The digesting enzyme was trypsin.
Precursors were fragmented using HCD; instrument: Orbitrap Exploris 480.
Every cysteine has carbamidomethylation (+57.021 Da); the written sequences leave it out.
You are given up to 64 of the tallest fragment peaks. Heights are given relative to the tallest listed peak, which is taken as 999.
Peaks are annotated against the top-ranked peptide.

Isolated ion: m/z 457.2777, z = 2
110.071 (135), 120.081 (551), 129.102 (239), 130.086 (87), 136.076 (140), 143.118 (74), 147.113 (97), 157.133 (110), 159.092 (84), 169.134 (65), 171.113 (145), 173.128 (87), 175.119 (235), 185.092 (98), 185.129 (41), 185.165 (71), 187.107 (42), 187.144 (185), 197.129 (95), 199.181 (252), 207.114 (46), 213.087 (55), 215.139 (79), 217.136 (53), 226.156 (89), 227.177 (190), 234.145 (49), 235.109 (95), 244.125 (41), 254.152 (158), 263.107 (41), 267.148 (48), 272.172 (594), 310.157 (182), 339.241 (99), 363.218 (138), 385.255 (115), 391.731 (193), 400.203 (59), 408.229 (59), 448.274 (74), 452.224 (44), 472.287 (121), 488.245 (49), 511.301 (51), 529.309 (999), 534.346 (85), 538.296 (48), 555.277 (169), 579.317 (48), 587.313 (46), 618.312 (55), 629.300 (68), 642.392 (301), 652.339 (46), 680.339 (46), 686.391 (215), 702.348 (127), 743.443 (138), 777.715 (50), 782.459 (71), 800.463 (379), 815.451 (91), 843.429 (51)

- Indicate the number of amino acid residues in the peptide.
  9 residues in total.

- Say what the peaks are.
  a2 at 143.118, b2 at 171.113, y1 at 175.119, b3-H2O at 254.152, y7-H2O++ at 363.218, y3 at 385.255, y8-H2O++ at 391.731, p-H2O++ at 448.274, y4 at 472.287, y5-H2O at 511.301, y5 at 529.309, y6 at 642.392, y7 at 743.443, y8-H2O at 782.459, y8 at 800.463

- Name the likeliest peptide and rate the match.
  LGTLGSPLR, near certain

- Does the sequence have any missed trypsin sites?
  No missed sites.